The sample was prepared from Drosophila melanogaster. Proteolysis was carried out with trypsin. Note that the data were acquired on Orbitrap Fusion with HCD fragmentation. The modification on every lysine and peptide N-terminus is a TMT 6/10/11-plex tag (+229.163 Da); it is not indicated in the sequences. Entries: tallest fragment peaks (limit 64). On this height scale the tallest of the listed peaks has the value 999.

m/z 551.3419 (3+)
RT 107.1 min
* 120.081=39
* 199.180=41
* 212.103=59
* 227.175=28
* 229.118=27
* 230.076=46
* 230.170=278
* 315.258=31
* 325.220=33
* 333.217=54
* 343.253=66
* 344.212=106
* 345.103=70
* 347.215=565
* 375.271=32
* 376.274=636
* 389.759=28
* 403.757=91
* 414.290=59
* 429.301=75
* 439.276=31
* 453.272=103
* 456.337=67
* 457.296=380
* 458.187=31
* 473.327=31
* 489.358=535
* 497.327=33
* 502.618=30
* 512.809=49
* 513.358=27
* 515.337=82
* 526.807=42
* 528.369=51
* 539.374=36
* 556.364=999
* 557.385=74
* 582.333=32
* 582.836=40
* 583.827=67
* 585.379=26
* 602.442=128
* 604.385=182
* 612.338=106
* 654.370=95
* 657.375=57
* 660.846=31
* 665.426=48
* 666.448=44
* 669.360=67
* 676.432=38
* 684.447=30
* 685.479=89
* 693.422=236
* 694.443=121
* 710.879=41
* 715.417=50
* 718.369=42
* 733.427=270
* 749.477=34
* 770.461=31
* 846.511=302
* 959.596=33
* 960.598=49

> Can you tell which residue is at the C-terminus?
Lysine (K)

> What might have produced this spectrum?
1) NIVHILEDIK, 99%

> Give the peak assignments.
y1 = 376.274 | y2 = 489.358 | y3 = 604.385 | y4 = 733.427 | y5 = 846.511 | y6 = 959.596 | b1 = 344.212 | b2 = 457.296 | b3 = 556.364 | b4 = 693.422 | b4^2 = 347.215 | b5^2 = 403.757 | b8^2 = 582.333 | y4-H2O = 715.417 | a2 = 429.301 | a3 = 528.369 | a4 = 665.426 | internal IL-CO = 199.180 | internal IL = 227.175 | internal DI = 229.118 | cleaved tag = 230.170 | b8^2 M+1 = 582.836

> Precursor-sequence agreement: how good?
The error is -2.2 ppm, given a calculated m/z of 551.3431.